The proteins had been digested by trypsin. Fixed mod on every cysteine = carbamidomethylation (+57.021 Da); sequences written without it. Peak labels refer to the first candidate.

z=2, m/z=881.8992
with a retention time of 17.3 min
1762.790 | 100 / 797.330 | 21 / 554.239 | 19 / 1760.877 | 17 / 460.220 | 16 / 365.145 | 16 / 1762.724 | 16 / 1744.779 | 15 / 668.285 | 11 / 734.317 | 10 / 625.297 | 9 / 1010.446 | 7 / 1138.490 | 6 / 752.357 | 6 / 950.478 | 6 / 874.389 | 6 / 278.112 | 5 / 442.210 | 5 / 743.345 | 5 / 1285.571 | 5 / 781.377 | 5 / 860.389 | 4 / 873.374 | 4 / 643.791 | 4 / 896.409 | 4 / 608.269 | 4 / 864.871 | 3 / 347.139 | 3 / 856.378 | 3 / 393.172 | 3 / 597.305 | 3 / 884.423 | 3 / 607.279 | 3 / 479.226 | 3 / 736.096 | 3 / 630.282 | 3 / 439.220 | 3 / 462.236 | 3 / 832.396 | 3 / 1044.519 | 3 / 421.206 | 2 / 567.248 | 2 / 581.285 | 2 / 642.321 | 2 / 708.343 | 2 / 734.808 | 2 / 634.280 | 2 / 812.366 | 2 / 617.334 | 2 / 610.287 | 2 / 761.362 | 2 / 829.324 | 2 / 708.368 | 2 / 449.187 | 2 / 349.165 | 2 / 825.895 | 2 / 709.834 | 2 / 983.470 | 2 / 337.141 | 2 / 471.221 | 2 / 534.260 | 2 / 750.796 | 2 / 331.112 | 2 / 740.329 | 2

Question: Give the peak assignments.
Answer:
439.220	y_3
554.239	y_4
668.285	y_5
797.330	y_6
896.409	y_7
1010.446	y_8
1138.490	y_9
1285.571	y_10
743.345	y_12++
278.112	b_2
365.145	b_3
625.297	b_5
421.206	y_3-H2O
634.280	y_10-H2O++
347.139	b_3-H2O
460.220	b_4-H2O
607.279	b_5-H2O
608.269	b_5-NH3
597.305	a_5
873.374	p-NH3++
1762.790	p
462.236	NSLF internal
471.221	QNVE internal

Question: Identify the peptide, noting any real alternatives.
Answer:
- YNSLFQNVENDYEK | confident, 99%

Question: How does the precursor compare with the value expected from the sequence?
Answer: -0.4 ppm, based on a calculated m/z of 881.8996.

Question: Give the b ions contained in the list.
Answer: b2, b3 and b5.